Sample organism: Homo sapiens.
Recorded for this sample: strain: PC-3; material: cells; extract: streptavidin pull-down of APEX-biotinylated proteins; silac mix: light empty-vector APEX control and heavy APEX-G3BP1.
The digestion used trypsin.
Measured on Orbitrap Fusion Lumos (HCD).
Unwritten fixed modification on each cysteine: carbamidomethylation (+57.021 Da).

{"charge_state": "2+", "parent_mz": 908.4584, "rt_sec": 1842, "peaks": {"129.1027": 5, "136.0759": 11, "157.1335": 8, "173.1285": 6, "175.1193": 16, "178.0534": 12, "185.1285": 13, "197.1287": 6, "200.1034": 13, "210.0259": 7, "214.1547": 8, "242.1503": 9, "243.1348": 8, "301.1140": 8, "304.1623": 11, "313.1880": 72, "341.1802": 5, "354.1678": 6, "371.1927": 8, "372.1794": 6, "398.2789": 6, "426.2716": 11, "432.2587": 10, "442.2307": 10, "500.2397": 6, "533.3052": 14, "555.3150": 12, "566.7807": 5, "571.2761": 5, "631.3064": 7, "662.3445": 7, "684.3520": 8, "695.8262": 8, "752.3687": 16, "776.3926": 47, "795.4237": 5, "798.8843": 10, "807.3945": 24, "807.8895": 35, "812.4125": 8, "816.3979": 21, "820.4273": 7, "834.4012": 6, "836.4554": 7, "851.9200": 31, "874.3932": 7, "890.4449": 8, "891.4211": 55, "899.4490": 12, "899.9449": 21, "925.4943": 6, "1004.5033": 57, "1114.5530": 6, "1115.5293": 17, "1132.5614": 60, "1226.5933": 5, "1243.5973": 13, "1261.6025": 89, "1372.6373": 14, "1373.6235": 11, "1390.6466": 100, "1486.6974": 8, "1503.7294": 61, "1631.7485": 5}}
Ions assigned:
- 175.1193: y1
- 304.1623: y2
- 432.2587: y3
- 533.3052: y4
- 662.3445: y5
- 776.3926: y6
- 891.4211: y7
- 1004.5033: y8
- 1132.5614: y9
- 566.7807: y9++
- 1261.6025: y10
- 631.3064: y10++
- 1390.6466: y11
- 695.8262: y11++
- 1503.7294: y12
- 752.3687: y12++
- 816.3979: y13++
- 851.9200: y14++
- 185.1285: b2
- 313.1880: b3
- 426.2716: b4
- 555.3150: b5
- 684.3520: b6
- 812.4125: b7
- 925.4943: b8
- 874.3932: y7-NH3
- 1114.5530: y9-H2O
- 1115.5293: y9-NH3
- 1243.5973: y10-H2O
- 1372.6373: y11-H2O
- 1373.6235: y11-NH3
- 1486.6974: y12-NH3
- 807.3945: y13-H2O++
- 807.8895: y13-NH3++
- 157.1335: a2
- 398.2789: a4
- 899.4490: precursor-H2O++
- 899.9449: precursor-NH3++
- 200.1034: internal AQ
- 214.1547: internal QL-CO
- 242.1503: internal QL
- 243.1348: internal LE
- 354.1678: internal LEE-H2O
- 371.1927: internal QLE
- 372.1794: internal LEE
- 442.2307: internal AQLE
- 500.2397: internal QLEE
Call: IAQLEEQLDNETKER
Match confidence: confident, 99%
Calculated monoisotopic mass: 1814.9010 Da
Cleavages seen: 14 of 14
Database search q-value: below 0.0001
Protein: Myosin-9 (MYH9, P35579)
Protein's organism: Homo sapiens
Precursor neutral mass: 1814.902 Da
Residues whose order the peaks leave open: none